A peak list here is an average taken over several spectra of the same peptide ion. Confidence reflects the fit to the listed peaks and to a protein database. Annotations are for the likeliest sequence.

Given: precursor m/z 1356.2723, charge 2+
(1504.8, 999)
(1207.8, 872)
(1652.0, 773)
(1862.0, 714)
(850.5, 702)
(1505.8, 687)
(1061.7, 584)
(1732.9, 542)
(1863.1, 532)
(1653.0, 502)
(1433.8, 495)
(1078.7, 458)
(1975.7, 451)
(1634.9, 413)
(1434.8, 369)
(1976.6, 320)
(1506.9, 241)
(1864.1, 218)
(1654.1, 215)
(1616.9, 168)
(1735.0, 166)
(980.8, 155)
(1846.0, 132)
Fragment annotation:
| m/z | ion |
|---|---|
| 850.5 | y7 |
| 1433.8 | y12 |
| 1504.8 | y13 +A |
| 1732.9 | y15 +VE |
| 1862.0 | y16 +E |
| 1078.7 | b4 |
| 1207.8 | b5 +E |
| 1652.0 | b9 |
| 1616.9 | y14-NH3 |
| 1061.7 | b4-NH3 |
| 1634.9 | b9-NH3 |
| 1434.8 | y12 M+1 |
| 1505.8 | y13 M+1 |
| 1653.0 | b9 M+1 |
| 1863.1 | y16 M+1 |
Candidate: [+304.2054]-LK[+304.2054]EVEAVC[+57.0215]NPIITAVYQR, probability 90%
Modifications: an iTRAQ 8-plex tag on the N-terminus, an iTRAQ 8-plex tag on K2 and carbamidomethylation on C8; Monoisotopic mass: 2710.5301 Da; Matched intensity: 82%; Residues whose order the peaks leave open: L1-K2, V7-N9, P10-I11, I12-R18

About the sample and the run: Taxon: Arabidopsis thaliana. Spectra were acquired by CID fragmentation. Expect fragment mass errors of up to 0.5 m/z.